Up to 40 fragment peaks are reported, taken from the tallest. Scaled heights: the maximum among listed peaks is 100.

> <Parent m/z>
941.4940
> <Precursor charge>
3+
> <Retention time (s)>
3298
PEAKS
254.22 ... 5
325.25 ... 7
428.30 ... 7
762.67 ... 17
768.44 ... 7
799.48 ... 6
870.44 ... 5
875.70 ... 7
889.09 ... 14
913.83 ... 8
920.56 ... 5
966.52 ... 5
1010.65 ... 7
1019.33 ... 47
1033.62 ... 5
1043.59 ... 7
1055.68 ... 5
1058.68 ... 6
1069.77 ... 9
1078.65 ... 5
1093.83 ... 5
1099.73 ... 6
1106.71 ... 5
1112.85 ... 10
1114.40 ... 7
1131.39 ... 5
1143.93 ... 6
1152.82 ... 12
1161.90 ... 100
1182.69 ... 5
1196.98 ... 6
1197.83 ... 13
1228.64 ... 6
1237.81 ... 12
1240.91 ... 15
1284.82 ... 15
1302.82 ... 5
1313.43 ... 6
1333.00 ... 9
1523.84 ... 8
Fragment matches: [(254.22, "y2-H2O"), (325.25, "b4-H2O"), (428.30, "y3"), (762.67, "y13²⁺"), (870.44, "y15²⁺"), (889.09, "y25³⁺"), (966.52, "y8"), (1019.33, "y18²⁺"), (1069.77, "y19²⁺"), (1112.85, "y20²⁺"), (1152.82, "y21-H2O²⁺"), (1161.90, "y21²⁺"), (1240.91, "y23²⁺"), (1333.00, "y25²⁺"), (1523.84, "y13")]
Putative peptide: SAPSSAPSTPLSTDAPEFLVVPKDRPR (very high, 99%)
PTMs: none
Chemical formula: C124H200N34O41
Precursor error: -0.3 ppm
Intensity explained: 61%
Bond coverage: 10 of 26
From protein: Cytoplasmic phosphatidylinositol transfer protein 1 (PITPNC1, A0A6J0SSS3)
Organism: Pogona vitticeps
Neutral mass: 2821.460 Da

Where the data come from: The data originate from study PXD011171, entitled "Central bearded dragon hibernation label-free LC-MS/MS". The sample was prepared from Pogona vitticeps. Tissue homogenized in RIPA buffer with protease inhibitors, trypsin digestion, nanoLC C18 60 min gradient, Orbitrap Fusion Lumos positive DDA, HCD with ion-trap MS2, label-free quantification, Mascot search. The proteins had been digested by trypsin. Data were collected on Orbitrap Fusion Lumos. Fragment tolerance: 0.5 m/z.